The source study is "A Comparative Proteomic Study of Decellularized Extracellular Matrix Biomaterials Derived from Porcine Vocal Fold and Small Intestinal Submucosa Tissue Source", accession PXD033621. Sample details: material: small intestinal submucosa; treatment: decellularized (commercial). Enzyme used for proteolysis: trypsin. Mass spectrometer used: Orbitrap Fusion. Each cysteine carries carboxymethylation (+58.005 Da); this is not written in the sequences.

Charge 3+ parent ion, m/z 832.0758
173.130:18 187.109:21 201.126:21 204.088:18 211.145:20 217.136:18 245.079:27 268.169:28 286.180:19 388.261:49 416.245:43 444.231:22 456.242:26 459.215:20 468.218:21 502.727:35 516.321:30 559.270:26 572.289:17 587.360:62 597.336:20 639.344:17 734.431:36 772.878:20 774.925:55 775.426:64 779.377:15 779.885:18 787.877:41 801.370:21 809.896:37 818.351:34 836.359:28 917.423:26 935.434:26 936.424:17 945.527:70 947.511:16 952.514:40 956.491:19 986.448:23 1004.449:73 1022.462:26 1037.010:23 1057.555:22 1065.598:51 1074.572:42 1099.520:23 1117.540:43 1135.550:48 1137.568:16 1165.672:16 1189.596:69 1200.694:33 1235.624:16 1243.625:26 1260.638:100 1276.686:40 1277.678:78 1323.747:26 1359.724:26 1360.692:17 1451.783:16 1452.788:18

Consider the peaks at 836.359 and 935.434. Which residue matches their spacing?
The match is valine (V): gap 99.075, residue mass 99.068.

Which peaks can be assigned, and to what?
388.26: y4; 516.32: y5; 587.36: y6; 734.43: y7; 416.25: y8++; 945.53: y9; 1074.57: y10; 1189.60: y11; 1260.64: y12; 1359.72: y13; 187.11: b2; 836.36: b9; 935.43: b10; 1022.46: b11; 1135.55: b12; 1057.56: y10-NH3; 1243.63: y12-NH3; 818.35: b9-H2O; 917.42: b10-H2O; 1004.45: b11-H2O; 1117.54: b12-H2O; 444.23: internal PFAQ; 572.29: internal PFAQGA

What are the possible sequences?
VSN[+0.9840]GAGTM[+15.9949]TVSLVADENPFAQGALK - 90%

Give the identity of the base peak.
The peak at m/z 1260.638 comes from y12, that is, the last 12 residues (ADENPFAQGALK), charge 1+.